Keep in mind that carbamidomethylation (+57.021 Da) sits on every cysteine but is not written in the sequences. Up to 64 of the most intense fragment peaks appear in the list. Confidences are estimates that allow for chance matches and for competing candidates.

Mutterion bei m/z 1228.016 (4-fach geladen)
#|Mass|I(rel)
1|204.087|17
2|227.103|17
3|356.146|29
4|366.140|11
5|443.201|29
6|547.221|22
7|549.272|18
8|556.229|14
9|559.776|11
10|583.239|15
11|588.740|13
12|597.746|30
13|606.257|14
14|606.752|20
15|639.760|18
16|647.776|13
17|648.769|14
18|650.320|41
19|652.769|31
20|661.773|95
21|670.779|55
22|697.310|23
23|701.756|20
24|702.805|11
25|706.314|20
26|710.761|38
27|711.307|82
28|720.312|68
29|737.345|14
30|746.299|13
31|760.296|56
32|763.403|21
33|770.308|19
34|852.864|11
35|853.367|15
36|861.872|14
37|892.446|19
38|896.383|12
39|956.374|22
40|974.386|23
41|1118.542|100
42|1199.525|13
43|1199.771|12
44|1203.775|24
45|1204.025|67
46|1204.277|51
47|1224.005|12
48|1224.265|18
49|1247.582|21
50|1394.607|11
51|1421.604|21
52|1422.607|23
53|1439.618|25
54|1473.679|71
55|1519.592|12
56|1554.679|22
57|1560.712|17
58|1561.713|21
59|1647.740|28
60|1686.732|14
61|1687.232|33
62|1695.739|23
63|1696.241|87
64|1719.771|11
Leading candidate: unassigned

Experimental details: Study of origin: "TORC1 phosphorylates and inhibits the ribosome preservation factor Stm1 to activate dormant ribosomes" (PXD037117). Species listed for the study: Saccharomyces cerevisiae and Homo sapiens. The sample: extract: phosphopeptides (Fe(III)-IMAC enrichment). Instrument | Orbitrap Fusion Lumos.